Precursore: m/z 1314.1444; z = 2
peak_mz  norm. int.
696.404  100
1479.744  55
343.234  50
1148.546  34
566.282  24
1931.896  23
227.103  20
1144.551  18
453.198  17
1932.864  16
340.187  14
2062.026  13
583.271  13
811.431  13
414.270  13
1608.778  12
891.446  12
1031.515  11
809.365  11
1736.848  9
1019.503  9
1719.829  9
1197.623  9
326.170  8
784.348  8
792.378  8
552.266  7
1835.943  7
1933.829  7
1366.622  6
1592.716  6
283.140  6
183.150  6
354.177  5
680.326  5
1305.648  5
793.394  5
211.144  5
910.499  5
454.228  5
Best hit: LPEPEPEVQEPGGASAEVDPNAAPVK (secure, 99%)
Modified residues: none
Calculated mass: 2626.2762 Da
Mass error: -0.8 ppm
Intensity explained: 87%
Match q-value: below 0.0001
Protein: General secretion pathway protein C (gspC, Q1D9D9)
Protein positions: 85-110
Labelled peaks: 183.150 (a2), 211.144 (b2), 227.103 (internal PE), 283.140 (internal PNA), 326.170 (internal PEV), 340.187 (b3), 343.234 (y3), 354.177 (internal PNAA), 414.270 (y4), 453.198 (internal PEPE), 454.228 (internal PEVQ), 552.266 (internal PEPEV), 566.282 (b5), 583.271 (internal PEVQE), 680.326 (internal PEPEVQ), 696.404 (y7), 792.378 (b7), 811.431 (y8), 891.446 (b8), 910.499 (y9), 1019.503 (b9), 1031.515 (y21++), 1144.551 (y23++), 1148.546 (b10), 1479.744 (y16), 1608.778 (y17), 1719.829 (y18-NH3), 1736.848 (y18), 1931.896 (b19), 2062.026 (y21)

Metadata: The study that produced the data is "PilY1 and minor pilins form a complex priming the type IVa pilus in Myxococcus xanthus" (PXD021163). The sample analysed here came from Myxococcus xanthus DK 1622. Sample conditions: strain: DK1622 derivative. The protein sample was treated with trypsin for digestion. The instrument was Q Exactive.